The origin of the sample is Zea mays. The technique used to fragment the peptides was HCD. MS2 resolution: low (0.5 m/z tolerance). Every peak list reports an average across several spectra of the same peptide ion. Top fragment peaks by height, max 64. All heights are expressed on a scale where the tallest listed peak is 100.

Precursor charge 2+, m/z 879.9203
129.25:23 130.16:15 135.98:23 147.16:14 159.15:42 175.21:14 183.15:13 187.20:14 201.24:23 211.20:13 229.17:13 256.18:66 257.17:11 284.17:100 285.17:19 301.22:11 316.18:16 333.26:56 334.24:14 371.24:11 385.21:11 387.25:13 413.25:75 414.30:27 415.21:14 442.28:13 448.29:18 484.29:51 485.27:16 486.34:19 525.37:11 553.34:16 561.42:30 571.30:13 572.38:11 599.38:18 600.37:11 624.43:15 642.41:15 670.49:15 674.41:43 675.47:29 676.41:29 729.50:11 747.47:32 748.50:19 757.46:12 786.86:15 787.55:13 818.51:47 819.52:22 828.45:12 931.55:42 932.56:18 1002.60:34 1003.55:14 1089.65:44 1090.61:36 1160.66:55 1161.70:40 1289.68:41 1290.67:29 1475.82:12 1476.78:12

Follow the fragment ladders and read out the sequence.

The 2+ precursor ion, m/z 879.9203, has neutral mass 1757.826 Da.

From the C-terminus, the y series, with water plus one proton (19.018) as its origin:
y1 147.16: +128.14 = K/Q
y2 333.26: +186.10 = W
y3 448.29: +115.03 = D
y4 561.42: +113.13 = L/I
y5 676.41: +114.99 = D
y6 747.47: +71.06 = A
y7 818.51: +71.04 = A
y8 931.55: +113.04 = L/I
y9 1002.60: +71.05 = A
y10 1089.65: +87.05 = S
y11 1160.66: +71.01 = A
y12 1289.68: +129.02 = E
y13 1475.82: +186.14 = W
Remaining mass between the last y ion and MH+: 283.01 = a gap that fits P + W (order open)

The b series is read from the N-terminus and starts from a proton (1.007):
b 187.20: +186.19 = a gap that fits W, or A + D, or E + G, or S + V (order open)
b 284.17: +96.97 = P
b 599.38: +315.21 = a gap that fits E + W (order open)
b 670.49: +71.11 = A
b 757.46: +86.97 = S
b 828.45: +70.99 = A

Combined: (186.19 Da)PWEASALAADLDW(K/Q). These steps give only the mass of each gap. L stands for leucine or isoleucine, which have the same mass.

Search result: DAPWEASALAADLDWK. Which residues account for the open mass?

DA weighs 186.064, for the gap of 186.19.
Peptide mass: 1757.826 Da (calculated).

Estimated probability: 0.99
Peak annotations: 147.16 = y1 | 333.26 = y2 | 448.29 = y3 | 561.42 = y4 | 676.41 = y5 | 747.47 = y6 | 818.51 = y7 | 931.55 = y8 | 1002.60 = y9 | 1089.65 = y10 | 1160.66 = y11 | 1289.68 = y12 | 1475.82 = y13 | 786.86 = y14^2 | 187.20 = b2 | 284.17 = b3 | 599.38 = b5 | 670.49 = b6 | 757.46 = b7 | 828.45 = b8 | 129.25 = y1-18 | 316.18 = y2-17 | 256.18 = a3 | 442.28 = a4 | 571.30 = a5 | 642.41 = a6 | 748.50 = y6 iso1 | 819.52 = y7 iso1 | 932.56 = y8 iso1 | 1003.55 = y9 iso1 | 1090.61 = y10 iso1 | 1161.70 = y11 iso1 | 1290.67 = y12 iso1 | 1476.78 = y13 iso1